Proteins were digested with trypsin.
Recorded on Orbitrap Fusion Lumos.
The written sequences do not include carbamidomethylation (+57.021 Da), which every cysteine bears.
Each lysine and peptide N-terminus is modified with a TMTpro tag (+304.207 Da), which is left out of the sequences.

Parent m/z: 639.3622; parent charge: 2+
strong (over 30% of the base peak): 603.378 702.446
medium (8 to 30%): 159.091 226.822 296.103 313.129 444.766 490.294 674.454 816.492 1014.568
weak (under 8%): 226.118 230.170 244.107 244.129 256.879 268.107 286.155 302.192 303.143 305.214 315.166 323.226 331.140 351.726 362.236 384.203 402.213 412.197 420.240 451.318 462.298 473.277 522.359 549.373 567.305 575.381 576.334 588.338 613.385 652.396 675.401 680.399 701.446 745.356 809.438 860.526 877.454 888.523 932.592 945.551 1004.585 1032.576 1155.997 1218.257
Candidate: GQLVWGSVAG (95%)
Error: -0.1 ppm
Share of listed intensity explained: 71%
Bond coverage: 7 of 9
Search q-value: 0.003
Observed mass: 1276.710 Da
Residues whose order the peaks leave open: V8-G10
Assignments:
m/z 362.24: b1 +G
m/z 490.29: b2 +Q
m/z 603.38: b3 +L
m/z 702.45: b4 +V
m/z 888.52: b5 +W
m/z 945.55: b6 +G
m/z 1032.58: b7 +S
m/z 315.17: y4-H2O
m/z 1014.57: b7-H2O
m/z 462.30: a2
m/z 575.38: a3
m/z 674.45: a4
m/z 860.53: a5
m/z 1004.59: a7
m/z 226.12: int(GSV-H2O)
m/z 244.11: int(WG)
m/z 244.13: int(GSV)
m/z 286.16: int(VW)
m/z 313.13: int(WGS-H2O)
m/z 331.14: int(WGS)
m/z 159.09: Imm-W
m/z 305.21: tag ion